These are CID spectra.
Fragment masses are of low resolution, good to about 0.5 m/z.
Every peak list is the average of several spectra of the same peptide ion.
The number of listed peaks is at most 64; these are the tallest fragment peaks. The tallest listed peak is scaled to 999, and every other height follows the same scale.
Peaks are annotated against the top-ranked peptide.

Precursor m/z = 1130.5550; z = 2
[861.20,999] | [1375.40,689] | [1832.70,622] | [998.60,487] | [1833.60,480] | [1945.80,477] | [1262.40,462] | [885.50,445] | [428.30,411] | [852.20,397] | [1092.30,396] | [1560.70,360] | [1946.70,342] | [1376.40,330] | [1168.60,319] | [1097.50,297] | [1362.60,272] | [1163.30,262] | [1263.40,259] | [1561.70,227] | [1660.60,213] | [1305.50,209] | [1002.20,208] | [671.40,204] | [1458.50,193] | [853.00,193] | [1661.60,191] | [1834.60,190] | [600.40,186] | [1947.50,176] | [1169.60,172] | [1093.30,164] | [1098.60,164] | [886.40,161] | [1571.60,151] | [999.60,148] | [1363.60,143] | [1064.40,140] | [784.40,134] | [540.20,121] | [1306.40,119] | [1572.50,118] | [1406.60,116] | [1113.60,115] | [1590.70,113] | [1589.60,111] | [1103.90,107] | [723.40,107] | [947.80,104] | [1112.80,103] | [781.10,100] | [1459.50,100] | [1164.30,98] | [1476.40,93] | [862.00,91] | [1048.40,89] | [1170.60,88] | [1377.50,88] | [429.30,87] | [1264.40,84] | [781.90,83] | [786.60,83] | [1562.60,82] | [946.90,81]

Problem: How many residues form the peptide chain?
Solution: The peptide has 22 residues.

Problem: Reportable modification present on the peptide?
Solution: Yes. Reportable: cyclisation to pyroglutamate on Q1 and carbamidomethylation on C6.

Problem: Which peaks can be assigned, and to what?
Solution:
428.30 y4
600.40 y6
671.40 y7
784.40 y8
885.50 y9
998.60 y10
1097.50 y11
1168.60 y12
1305.50 y13
1362.60 y14
1560.70 y16
781.10 y16^2+
861.20 y17^2+
946.90 y19^2+
540.20 b5
1092.30 b10
1163.30 b11
1262.40 b12
1375.40 b13
1476.40 b14
1589.60 b15
1660.60 b16
1832.70 b18
1945.80 b19
723.40 y15-18^2+
1458.50 b14-18
1571.60 b15-18
1064.40 a10
429.30 y4 isotope
886.40 y9 isotope
999.60 y10 isotope
1093.30 b10 isotope
1098.60 y11 isotope
1164.30 b11 isotope
1169.60 y12 isotope
1263.40 b12 isotope
1306.40 y13 isotope
1363.60 y14 isotope
1376.40 b13 isotope
1561.70 y16 isotope
1572.50 b15-18 isotope
1590.70 b15 isotope
1661.60 b16 isotope
1833.60 b18 isotope
1946.70 b19 isotope

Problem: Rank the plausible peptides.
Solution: Q[-17.0265]QQGDC[+57.0215]PTGHAVITLAGDLPAK
Match confidence: 99%

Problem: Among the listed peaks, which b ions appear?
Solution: b5, b10, b11, b12, b13, b14, b15, b16, b18 and b19.

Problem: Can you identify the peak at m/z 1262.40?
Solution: m/z 1262.40 is labelled b12, which refers to the first 12 residues (QQQGDCPTGHAV), charge 1+.

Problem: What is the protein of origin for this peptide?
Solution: O-acetyl-ADP-ribose deacetylase (ymdB, P0A8D6), residues 55 to 76.

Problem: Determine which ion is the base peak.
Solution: The peak at m/z 861.20 is y17^2+: the last 17 residues (CPTGHAVITLAGDLPAK), charge 2+.